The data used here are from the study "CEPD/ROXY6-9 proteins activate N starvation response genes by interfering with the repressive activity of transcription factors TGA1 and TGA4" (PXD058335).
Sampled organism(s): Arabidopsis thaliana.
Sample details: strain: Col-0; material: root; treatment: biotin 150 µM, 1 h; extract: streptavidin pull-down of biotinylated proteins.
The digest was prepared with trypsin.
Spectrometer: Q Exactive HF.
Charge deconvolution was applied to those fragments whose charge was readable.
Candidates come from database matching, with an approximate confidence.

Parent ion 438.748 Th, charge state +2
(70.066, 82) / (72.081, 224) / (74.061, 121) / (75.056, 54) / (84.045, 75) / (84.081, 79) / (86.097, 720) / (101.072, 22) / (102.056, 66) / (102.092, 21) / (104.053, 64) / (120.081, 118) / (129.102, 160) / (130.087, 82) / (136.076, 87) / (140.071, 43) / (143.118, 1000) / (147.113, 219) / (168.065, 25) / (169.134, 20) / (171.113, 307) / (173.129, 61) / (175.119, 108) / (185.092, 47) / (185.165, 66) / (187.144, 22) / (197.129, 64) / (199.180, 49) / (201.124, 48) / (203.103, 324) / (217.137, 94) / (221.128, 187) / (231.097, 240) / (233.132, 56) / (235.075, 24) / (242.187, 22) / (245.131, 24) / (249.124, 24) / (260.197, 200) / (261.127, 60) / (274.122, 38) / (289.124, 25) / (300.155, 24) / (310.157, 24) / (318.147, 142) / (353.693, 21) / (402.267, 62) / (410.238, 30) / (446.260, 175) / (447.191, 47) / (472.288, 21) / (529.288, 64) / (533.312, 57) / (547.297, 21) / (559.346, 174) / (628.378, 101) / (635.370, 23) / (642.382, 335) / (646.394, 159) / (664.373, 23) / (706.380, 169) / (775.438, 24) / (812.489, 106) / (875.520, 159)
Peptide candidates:
- TELMAALK (confidence 0.98)
Formula: C38H69N9O12S | Theoretical neutral mass: 875.4786 Da | Explained intensity: 37% | Bond coverage: 6 of 7 | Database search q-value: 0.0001 | Measured neutral mass: 875.481 Da
Fragment ions:
  86.097 Imm-L/I
  203.103 a2
  231.097 b2
  147.113 y1
  260.197 y2
  129.102 y1-H2O
  646.394 y6
  74.061 a1
  130.087 y1-NH3
  84.081 Imm-K-NH3
  84.045 Imm-E-H2O
  102.056 Imm-E
  104.053 Imm-M
  402.267 y4
  533.312 y5
  274.122 int MAA
  775.438 y7
  242.187 y2-H2O
Looks chimeric with: GIM[Oxidation]LGELK [z=2] - b2 171.113, b3 318.147, y4 446.260, y5 559.346, y6 706.380